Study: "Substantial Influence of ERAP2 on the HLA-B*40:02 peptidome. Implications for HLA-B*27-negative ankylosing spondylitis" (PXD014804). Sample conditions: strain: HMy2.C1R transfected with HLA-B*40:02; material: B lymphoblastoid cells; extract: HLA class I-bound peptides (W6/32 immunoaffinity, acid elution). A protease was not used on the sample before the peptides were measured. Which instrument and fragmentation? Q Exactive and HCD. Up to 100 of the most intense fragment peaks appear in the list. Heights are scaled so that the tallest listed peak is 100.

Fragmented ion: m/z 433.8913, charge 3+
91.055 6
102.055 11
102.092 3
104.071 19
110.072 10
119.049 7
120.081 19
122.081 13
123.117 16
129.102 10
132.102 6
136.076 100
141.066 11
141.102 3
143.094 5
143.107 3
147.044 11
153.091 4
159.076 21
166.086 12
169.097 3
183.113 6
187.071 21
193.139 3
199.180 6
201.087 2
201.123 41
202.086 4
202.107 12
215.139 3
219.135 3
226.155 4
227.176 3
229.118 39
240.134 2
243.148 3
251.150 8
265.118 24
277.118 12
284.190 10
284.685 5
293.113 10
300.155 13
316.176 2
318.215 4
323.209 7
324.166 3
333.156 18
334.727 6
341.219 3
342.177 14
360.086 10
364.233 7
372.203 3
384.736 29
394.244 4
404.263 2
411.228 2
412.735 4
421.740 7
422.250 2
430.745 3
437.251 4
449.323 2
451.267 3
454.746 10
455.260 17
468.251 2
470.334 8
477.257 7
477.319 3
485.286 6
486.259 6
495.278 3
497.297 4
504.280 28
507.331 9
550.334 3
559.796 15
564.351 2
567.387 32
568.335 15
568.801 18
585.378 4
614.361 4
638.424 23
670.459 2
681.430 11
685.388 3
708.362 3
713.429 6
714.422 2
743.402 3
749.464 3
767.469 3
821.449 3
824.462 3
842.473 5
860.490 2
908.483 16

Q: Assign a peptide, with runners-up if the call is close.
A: {"YEVSLREKEF": 0.99}

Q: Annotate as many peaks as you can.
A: 136.076: immonium Y; 504.280: y8^2+; 265.118: a2; 120.081: immonium F; 568.801: y9^2+; 908.483: y7; 559.796: y9-18^2+; 277.118: y2-18; 166.086: y1; 102.055: immonium E; 454.746: y7^2+; 293.113: b2; 821.449: y6; 708.362: y5; 495.278: y8-18^2+; 411.228: y6^2+
Apparently also in the isolation window: GEIILHSV (2+), giving 187.071: b2; 300.155: b3; 342.177: y3; 455.260: y4; 681.430: y6